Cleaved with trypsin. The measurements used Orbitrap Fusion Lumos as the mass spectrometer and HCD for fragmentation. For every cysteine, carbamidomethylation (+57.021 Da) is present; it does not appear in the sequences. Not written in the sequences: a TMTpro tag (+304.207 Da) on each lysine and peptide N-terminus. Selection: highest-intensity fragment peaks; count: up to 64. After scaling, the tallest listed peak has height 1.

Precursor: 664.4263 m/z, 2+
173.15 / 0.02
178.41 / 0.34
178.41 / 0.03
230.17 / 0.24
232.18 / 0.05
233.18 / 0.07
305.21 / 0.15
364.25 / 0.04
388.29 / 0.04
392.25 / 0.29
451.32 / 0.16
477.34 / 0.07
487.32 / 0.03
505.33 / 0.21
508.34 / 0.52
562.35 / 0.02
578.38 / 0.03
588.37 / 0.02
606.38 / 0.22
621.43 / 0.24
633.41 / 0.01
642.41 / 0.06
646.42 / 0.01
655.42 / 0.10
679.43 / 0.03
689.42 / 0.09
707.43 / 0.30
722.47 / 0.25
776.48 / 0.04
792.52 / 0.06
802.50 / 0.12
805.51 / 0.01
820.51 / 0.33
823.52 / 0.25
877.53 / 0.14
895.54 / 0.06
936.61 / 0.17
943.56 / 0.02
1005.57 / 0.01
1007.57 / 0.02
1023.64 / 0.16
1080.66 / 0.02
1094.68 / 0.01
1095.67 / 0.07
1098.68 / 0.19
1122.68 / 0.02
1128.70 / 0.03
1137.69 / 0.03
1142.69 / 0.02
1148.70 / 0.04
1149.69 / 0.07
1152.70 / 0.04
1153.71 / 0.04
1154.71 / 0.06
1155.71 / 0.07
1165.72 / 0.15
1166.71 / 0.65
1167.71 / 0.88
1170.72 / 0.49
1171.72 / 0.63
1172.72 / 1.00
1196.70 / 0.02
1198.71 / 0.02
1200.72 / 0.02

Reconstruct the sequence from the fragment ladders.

Taking the precursor at m/z 664.4263 with its charge of 2+, we get a neutral mass of 1326.838 Da.

Starting from water plus a proton (19.018), the y series reads from the C-terminus:
y1 451.32: +432.30 = K(+304.21)
y2 508.34: +57.02 = G
y3 621.43: +113.09 = L/I
y4 722.47: +101.04 = T
y5 823.52: +101.05 = T
y6 936.61: +113.09 = L/I
Beyond the last y ion, up to the whole peptide (MH+): 391.24 = S with the terminal +304.21

We read the b series from the N-terminus, starting from a proton (1.007):
b1 392.25: +391.24 = S with the terminal +304.21
b2 505.33: +113.08 = L/I
b3 606.38: +101.05 = T
b4 707.43: +101.05 = T
b5 820.51: +113.08 = L/I
b6 877.53: +57.02 = G
MH+ - H2O - last b ion: 432.30 = K(+304.21)

For the matched peptide, SLTTLGK, the calculated mass is 1326.837 Da. Telling L from I takes more than these masses.

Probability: 99%
Peak identities:
451.32 y1+
508.34 y2+
621.43 y3+
722.47 y4+
823.52 y5+
936.61 y6+
392.25 b1+
505.33 b2+
606.38 b3+
707.43 b4+
820.51 b5+
877.53 b6+
805.51 y5-H2O+
487.32 b2-H2O+
588.37 b3-H2O+
689.42 b4-H2O+
802.50 b5-H2O+
364.25 a1+
477.34 a2+
578.38 a3+
679.43 a4+
792.52 a5+
655.42 p-H2O++
305.21 whole tag